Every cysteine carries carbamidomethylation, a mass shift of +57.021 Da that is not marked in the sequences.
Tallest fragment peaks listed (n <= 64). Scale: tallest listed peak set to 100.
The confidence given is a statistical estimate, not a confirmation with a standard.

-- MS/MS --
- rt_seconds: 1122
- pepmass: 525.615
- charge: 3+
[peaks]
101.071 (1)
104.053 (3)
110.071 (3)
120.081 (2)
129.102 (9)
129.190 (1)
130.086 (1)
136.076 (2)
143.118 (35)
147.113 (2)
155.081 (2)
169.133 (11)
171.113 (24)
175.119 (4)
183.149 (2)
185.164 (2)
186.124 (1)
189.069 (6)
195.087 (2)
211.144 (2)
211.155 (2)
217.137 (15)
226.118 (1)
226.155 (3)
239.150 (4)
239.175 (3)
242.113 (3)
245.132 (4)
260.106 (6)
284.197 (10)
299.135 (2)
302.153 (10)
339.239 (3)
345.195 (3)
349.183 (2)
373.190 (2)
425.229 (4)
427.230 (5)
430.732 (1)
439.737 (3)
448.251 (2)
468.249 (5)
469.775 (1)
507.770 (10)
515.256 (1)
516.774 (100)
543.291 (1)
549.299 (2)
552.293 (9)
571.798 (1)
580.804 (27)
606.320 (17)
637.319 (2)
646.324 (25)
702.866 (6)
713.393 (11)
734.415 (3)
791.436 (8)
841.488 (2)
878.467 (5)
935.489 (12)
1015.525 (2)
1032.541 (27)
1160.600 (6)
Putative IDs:
1. AVIMGAPGSGKGTVSSR 99%
Formula: C65H115N21O22S | Monoisotopic mass: 1573.8246 Da | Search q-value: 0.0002 | Observed mass: 1573.823 Da | Order not shown by the fragments: A1-V2
Fragment matches: 516.77 = y11++, 143.12 = a2, 1032.54 = y11, 580.80 = y13++, 646.32 = y14++, 171.11 = b2, 606.32 = y6, 217.14 = int(IM-CO), 935.49 = y10, 284.20 = b3, 507.77 = y11-H2O++, 302.15 = int(IMG), 552.29 = y12++, 791.44 = y8, 189.07 = int(MG), 260.11 = int(MGA), 702.87 = y15++, 1160.60 = y13, 468.25 = y10++, 427.23 = int(PGSGK), 878.47 = y9, 245.13 = int(IM), 175.12 = y1, 439.74 = y9++, 734.42 = y7, 104.05 = immonium M, 242.11 = int(PGS), 155.08 = int(PG), 349.18 = y3, 373.19 = int(IMGA), 549.30 = y5, 299.14 = int(PGSG), 448.25 = y4, 637.32 = y14-H2O++, 571.80 = y13-H2O++, 186.12 = int(GK), 226.12 = int(GAP), 430.73 = y9-H2O++, 543.29 = b6

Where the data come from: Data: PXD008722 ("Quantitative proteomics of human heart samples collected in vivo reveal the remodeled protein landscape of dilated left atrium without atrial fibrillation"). The analysed material came from Homo sapiens. Recorded for this sample: material: right atrium biopsy; clinical group: mitral valve regurgitation; fraction: 6. Protein digestion was performed with trypsin. Measured on Q Exactive (HCD).